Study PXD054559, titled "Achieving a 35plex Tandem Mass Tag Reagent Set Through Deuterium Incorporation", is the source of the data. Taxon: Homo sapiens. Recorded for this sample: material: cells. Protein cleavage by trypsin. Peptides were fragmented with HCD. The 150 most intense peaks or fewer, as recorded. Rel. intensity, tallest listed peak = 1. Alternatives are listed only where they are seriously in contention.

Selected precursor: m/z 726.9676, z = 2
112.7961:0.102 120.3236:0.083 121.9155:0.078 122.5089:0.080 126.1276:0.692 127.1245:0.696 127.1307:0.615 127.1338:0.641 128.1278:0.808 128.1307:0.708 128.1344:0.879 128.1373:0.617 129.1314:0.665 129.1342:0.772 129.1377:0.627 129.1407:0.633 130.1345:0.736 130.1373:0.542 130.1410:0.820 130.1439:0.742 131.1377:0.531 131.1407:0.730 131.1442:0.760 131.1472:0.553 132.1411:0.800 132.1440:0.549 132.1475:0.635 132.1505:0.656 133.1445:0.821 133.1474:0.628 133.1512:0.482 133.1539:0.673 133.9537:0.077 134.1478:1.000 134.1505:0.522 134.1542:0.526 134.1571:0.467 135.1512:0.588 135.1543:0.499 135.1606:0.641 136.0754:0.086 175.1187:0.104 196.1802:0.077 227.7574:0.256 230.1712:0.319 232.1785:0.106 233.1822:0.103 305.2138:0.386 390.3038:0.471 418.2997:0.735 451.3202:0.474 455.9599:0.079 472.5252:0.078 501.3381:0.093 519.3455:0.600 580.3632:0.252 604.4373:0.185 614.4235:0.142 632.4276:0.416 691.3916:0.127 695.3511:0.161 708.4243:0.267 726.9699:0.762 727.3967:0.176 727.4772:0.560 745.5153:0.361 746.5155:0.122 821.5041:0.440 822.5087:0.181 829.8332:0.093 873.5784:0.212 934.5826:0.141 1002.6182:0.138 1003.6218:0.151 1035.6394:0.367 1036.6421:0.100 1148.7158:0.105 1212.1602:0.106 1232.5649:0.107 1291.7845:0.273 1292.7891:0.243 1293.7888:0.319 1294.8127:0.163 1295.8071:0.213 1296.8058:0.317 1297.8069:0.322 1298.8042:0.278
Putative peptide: (tmtpro)-ITILQEK(tmtpro) (confidence 99%)
Modified residues: a TMTpro tag on the N-terminus and a TMTpro tag on K7 | Elemental formula: C54[13C]14H119N11[15N]4O18 | Mass error: -0.1 ppm | Explained intensity: 87% | Cleavages seen: 6 of 6 | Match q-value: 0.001
Matched peaks:
y1 +K(tmtpro)	451.3202
y2 +E	580.3632
y3 +Q	708.4243
y4 +L	821.5041
y5 +I	934.5826
y6 +T	1035.6394
b1 +(tmtpro)-I	418.2997
b2 +T	519.3455
b3 +I	632.4276
b4 +L	745.5153
b5 +Q	873.5784
b6 +E	1002.6182
y3-NH3	691.3916
b2-H2O	501.3381
b3-H2O	614.4235
a1	390.3038
a3	604.4373
precursor++	726.9699
cleaved tag	305.2138
tag reporter	126.1276
tag reporter	127.1245
tag reporter	127.1307
tag reporter	127.1338
tag reporter	128.1278
tag reporter	128.1307
tag reporter	128.1344
tag reporter	128.1373
tag reporter	129.1314
tag reporter	129.1342
tag reporter	129.1377
tag reporter	129.1407
tag reporter	130.1345
tag reporter	130.1373
tag reporter	130.1410
tag reporter	130.1439
tag reporter	131.1377
tag reporter	131.1407
tag reporter	131.1442
tag reporter	131.1472
tag reporter	132.1411
tag reporter	132.1440
tag reporter	132.1475
tag reporter	132.1505
tag reporter	133.1445
tag reporter	133.1474
tag reporter	133.1512
tag reporter	133.1539
tag reporter	134.1478
tag reporter	134.1505
tag reporter	134.1542
tag reporter	134.1571
tag reporter	135.1512
tag reporter	135.1543
tag reporter	135.1606
precursor++ M+1	727.4772
b4 M+1	746.5155
y4 M+1	822.5087
b6 M+1	1003.6218
y6 M+1	1036.6421